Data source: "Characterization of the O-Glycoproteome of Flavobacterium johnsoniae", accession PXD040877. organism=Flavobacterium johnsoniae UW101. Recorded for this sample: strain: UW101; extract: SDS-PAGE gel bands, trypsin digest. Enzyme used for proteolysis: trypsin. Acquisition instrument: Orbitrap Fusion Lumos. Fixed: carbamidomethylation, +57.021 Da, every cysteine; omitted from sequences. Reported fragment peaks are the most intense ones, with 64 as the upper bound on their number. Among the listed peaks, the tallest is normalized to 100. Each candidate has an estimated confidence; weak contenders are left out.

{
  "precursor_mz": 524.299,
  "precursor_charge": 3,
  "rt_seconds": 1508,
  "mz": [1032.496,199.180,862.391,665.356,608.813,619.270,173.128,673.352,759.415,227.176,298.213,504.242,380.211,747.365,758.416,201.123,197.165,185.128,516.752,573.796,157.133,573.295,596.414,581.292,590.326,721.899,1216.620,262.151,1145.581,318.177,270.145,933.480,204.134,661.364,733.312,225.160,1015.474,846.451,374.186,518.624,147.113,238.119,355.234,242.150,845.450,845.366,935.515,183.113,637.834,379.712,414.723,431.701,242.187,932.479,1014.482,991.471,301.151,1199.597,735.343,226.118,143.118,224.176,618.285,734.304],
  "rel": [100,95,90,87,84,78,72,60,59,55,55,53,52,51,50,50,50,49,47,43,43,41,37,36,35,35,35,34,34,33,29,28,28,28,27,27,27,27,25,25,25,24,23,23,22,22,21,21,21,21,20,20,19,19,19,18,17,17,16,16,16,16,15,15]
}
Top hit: KLIALGIDKDGENGK (confidence 99%)
Elemental formula: C68H119N19O23
Calculated monoisotopic mass: 1569.8726 Da
Cleavages seen: 13 of 14
Protein match: Secretion system C-terminal sorting domain-containing protein (Fjoh_1188, A5FKP5)
Precursor neutral mass: 1569.875 Da
Fragment ions: 147.113 (y1+), 157.133 (int. IA-CO), 185.128 (int. IA), 199.180 (int. LI-CO), 204.134 (y2+), 224.176 (b2-H2O+), 225.160 (b2-NH3+), 227.176 (int. LI), 242.150 (int. ALG), 242.187 (b2+), 298.213 (int. LIA), 301.151 (y3-NH3+), 318.177 (y3+), 355.234 (int. IALG), 374.186 (y7++), 431.701 (y8++), 504.242 (y5+), 516.752 (y10++), 518.624 (p-NH3+++), 573.295 (y11++), 573.796 (y11++ isotope), 596.414 (b6+), 608.813 (y12++), 619.270 (y6+), 665.356 (y13++), 721.899 (y14++), 747.365 (y7+), 845.366 (y8-NH3+), 862.391 (y8+), 1014.482 (y10-H2O+), 1015.474 (y10-NH3+), 1032.496 (y10+), 1145.581 (y11+), 1199.597 (y12-NH3+), 1216.620 (y12+)
Likely interfering peptide: LSSPATLNSR (2+, m/z 523.28): 201.123 (b2+), 262.151 (y2+), 590.326 (y5+), 661.364 (y6+), 758.416 (y7+), 845.450 (y8+), 932.479 (y9+)